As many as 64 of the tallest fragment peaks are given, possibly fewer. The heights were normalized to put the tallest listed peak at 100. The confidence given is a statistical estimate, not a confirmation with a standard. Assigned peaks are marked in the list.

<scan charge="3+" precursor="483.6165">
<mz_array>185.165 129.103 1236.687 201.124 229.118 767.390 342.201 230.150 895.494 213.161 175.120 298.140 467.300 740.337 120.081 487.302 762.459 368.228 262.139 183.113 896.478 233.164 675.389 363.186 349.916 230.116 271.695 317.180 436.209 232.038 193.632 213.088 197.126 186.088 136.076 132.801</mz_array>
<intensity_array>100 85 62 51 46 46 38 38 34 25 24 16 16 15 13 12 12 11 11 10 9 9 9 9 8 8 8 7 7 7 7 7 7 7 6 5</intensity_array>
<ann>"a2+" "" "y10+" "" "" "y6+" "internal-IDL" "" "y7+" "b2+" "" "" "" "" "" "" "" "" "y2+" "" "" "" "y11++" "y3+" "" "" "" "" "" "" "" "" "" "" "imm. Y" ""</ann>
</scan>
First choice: VIDLIKYIQTKD (confidence 0.99)
Modifications: none
Chemical formula: C67H113N15O20
Calculated mass: 1447.8286 Da
Error: -0.7 ppm
Intensity explained: 43%
Bond coverage: 6 of 11
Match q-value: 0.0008
Residues the ladder does not order: D3-I5, Y7-Q9, K11-D12

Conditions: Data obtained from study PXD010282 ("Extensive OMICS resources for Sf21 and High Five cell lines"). Organisms in this study: Spodoptera frugiperda and Trichoplusia ni. Sample details: strain: High Five; material: cells; extract: tryptic peptides, high pH reversed-phase prefractionated; method: MaxQuant Andromeda peak list, HCD FTMS. Digestion of the proteins employed trypsin. Where isotope peaks gave a fragment's charge, it was converted to its singly charged m/z.